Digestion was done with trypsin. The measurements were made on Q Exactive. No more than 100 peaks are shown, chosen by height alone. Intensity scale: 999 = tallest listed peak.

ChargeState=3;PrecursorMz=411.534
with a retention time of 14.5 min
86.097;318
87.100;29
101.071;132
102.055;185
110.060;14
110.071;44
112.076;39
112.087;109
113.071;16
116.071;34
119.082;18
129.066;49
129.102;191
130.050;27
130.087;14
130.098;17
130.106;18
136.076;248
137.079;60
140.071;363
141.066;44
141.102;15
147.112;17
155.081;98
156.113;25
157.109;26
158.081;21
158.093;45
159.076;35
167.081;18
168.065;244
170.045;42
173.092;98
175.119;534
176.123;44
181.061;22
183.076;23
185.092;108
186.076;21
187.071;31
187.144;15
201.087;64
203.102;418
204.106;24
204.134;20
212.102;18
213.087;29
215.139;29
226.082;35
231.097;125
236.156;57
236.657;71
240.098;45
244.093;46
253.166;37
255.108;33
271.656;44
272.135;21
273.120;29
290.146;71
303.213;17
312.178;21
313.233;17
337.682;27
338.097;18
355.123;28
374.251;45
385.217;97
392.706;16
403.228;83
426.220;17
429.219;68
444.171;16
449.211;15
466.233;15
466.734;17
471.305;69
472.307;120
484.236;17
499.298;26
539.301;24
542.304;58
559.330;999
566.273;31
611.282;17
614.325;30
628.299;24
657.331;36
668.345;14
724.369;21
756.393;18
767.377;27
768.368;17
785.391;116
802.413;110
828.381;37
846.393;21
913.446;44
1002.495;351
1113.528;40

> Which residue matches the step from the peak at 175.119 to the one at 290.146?
The difference is 115.027, which corresponds to aspartate (D), residue mass 115.027.

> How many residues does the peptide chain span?
Residue count: 10.

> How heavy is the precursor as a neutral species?
Using (m/z − 1.00728) × 3, the mass is 1231.580 Da.

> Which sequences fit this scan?
TEAEQDIRDR
Conf.: 99%
Alternatives: none found

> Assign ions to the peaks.
L/I immonium 86.097
L/I immonium isotope 87.100
Q immonium 101.071
E immonium 102.055
R-NH3 immonium 112.087
y1-H2O 157.109
y1-NH3 158.093
EA-CO internal 173.092
y1 175.119
y1 isotope 176.123
EA-H2O internal 183.076
EA internal 201.087
a2 203.102
a2 isotope 204.106
b2-H2O 213.087
b2 231.097
QD internal 244.093
y4-NH3++ 271.656
y2-H2O 272.135
y2-NH3 273.120
y2 290.146
y5++ 337.682
DIR internal 385.217
y6-H2O++ 392.706
y3-NH3 429.219
AEQD internal 444.171
y7++ 466.233
y7++ isotope 466.734
y4-NH3 542.304
y4 559.330
y9++ 566.273
y5-NH3 657.331
y6-NH3 785.391
y6 802.413
y7-H2O 913.446
y8 1002.495
y9-H2O 1113.528

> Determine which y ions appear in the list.
y1, y2, y4, y5, y6, y7, y8 and y9.